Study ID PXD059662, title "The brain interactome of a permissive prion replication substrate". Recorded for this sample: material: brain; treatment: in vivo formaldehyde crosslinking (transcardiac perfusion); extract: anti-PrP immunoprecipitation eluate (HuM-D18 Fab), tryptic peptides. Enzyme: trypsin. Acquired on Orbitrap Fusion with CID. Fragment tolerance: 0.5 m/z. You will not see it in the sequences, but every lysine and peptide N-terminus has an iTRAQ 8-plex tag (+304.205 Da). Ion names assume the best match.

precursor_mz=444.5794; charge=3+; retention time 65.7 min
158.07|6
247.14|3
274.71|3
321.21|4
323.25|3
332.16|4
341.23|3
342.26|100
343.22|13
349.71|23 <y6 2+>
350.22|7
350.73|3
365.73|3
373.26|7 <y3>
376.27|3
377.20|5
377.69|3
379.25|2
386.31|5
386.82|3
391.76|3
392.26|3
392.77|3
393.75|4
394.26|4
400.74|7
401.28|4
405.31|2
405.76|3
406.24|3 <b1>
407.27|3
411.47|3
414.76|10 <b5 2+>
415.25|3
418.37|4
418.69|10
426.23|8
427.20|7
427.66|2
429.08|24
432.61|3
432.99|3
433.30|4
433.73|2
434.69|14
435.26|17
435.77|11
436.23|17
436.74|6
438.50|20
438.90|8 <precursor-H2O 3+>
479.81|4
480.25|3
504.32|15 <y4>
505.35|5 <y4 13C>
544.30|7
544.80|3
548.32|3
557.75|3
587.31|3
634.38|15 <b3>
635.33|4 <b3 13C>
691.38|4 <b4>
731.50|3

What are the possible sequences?
TLDGHMVVR (probable, 90%)